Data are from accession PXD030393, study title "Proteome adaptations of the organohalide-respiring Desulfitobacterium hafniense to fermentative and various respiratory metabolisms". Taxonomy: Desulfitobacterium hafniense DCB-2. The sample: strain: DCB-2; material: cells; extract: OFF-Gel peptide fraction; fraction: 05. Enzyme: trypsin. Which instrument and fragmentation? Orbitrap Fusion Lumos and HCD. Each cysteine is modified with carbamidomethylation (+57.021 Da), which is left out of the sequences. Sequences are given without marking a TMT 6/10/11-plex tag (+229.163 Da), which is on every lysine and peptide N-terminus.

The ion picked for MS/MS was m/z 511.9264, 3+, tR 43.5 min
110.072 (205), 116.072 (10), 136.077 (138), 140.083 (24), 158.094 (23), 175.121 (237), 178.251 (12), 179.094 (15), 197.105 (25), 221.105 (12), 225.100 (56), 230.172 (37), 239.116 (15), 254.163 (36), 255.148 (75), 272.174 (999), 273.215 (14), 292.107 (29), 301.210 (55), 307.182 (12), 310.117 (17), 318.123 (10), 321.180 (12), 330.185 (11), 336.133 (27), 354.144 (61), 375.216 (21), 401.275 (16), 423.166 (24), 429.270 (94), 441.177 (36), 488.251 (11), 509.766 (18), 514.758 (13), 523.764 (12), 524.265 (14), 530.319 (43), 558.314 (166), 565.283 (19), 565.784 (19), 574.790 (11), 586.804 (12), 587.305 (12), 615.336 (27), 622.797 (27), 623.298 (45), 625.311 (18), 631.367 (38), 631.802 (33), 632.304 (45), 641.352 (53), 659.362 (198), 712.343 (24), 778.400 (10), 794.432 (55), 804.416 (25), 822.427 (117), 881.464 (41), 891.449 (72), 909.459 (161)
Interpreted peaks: y1 +R 175.121; y2 +P 272.174; y4 +TD 488.251; y5 +H 625.311; y6 +S 712.343; b1 +A 301.210; b2 +Q 429.270; b3 +E 558.314; b4 +T 659.362; b5 +Y 822.427; b6 +S 909.459; b7++ +H 523.764; b9++ +TD 631.802; y1-NH3 158.094; y2-H2O 254.163; y2-NH3 255.148; b4-H2O 641.352; b5-H2O 804.416; b6-H2O 891.449; b7-H2O++ 514.758; b8-H2O++ 565.283; b9-H2O++ 622.797; a1 273.215; a2 401.275; a3 530.319; a4 631.367; a5 794.432; a6 881.464; int SH-CO 197.105; int HT-H2O 221.105; int SH 225.100; int HT 239.116; int HTD-H2O 336.133; int HTD 354.144; int SHTD 441.177; imm H 110.072; imm Y 136.077; whole tag 230.172; b7++ isotope 524.265; b8-H2O++ isotope 565.784; b9++ isotope 632.304
Call: AQETYSHTDPR 99%
Mods: only the fixed ones | Formula: C62[13C]4H101N18[15N]O23 | Mass error: +9.9 ppm | From protein: Alanine--glyoxylate transaminase (Dhaf_4850, B8G0A9) | Location: 24-34 | Peptide ends: one end was not made by the enzyme